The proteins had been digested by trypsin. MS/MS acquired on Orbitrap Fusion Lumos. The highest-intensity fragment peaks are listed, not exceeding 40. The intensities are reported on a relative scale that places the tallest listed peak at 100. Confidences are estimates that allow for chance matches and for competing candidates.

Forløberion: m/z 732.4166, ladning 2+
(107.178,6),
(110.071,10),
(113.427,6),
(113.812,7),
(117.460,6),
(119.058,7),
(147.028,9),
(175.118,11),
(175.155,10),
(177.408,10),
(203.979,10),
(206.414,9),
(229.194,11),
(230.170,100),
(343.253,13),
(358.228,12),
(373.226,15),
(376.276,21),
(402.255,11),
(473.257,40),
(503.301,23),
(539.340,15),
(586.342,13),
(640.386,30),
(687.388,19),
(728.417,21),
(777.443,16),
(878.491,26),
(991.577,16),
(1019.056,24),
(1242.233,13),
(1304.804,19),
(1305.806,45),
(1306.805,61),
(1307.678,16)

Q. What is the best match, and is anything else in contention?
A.
  [+229.1629]-QDITHTYK[+229.1629]: 99%

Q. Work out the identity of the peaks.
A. intact tag (230.170), b2 (473.257), y3 (640.386), y5 (878.491), y1 (376.276), b4 (687.388), y4 (777.443), y6 (991.577), y2 (539.340), b3 (586.342), b1 (358.228), imm. H (110.071)

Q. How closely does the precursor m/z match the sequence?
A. Error in ppm: +0.1 (calculated m/z 732.4166).

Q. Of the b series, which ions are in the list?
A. b1, b2, b3 and b4.